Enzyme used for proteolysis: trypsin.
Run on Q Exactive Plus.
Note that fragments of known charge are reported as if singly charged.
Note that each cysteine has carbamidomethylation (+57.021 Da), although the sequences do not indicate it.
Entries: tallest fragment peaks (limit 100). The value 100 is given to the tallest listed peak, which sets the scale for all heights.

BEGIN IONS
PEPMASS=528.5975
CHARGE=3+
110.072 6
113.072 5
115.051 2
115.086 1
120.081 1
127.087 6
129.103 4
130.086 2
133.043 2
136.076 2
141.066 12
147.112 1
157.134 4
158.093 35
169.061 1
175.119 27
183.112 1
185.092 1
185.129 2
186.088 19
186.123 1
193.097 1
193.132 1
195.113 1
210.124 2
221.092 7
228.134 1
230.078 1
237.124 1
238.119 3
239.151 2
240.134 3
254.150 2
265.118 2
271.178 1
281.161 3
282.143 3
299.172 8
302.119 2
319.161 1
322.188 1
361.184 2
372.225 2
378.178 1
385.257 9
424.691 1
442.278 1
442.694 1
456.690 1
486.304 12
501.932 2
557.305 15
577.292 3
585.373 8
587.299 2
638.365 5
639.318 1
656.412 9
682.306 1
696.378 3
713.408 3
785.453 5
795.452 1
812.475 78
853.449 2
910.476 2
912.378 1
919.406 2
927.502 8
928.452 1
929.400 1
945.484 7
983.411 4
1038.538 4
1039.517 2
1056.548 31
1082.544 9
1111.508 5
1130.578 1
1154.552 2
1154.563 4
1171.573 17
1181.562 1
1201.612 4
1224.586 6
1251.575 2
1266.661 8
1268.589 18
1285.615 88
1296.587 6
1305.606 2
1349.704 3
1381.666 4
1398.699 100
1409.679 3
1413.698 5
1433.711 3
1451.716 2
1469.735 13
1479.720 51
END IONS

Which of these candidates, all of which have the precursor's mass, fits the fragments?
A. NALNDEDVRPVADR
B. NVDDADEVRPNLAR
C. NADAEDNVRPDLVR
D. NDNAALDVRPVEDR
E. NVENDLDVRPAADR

Choose A, NALNDEDVRPVADR. b and y ions matched in the spectrum: 14 for A, 4 for B, 5 for C, 4 for D and 4 for E.

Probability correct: 99%
What each peak is: {"y_12+": 1398.699, "y_11+": 1285.615, "y_7+": 812.475, "a_2+": 158.093, "y_9+": 1056.548, "y_1+": 175.119, "b_2+": 186.088, "y_11-NH3+": 1268.589, "y_10+": 1171.573, "y_5+": 557.305, "y_13+": 1469.735, "y_8+": 927.502, "b_3+": 299.172, "y_12-NH3+": 1381.666, "y_9-H2O+": 1038.538, "internal AL-CO": 157.134, "b_13+": 1409.679, "y_6-NH3+": 696.378, "y_6+": 713.408, "b_3-H2O+": 281.161, "b_3-NH3+": 282.143, "y_8-NH3+": 910.476, "y_10-NH3+": 1154.552, "y_13-H2O+": 1451.716, "y_9-NH3+": 1039.517, "internal AL": 185.129, "y_3+": 361.184, "internal LN": 228.134, "y_7-NH3+": 795.452, "b_2-NH3+": 169.061, "a_3+": 271.178, "internal ND": 230.078}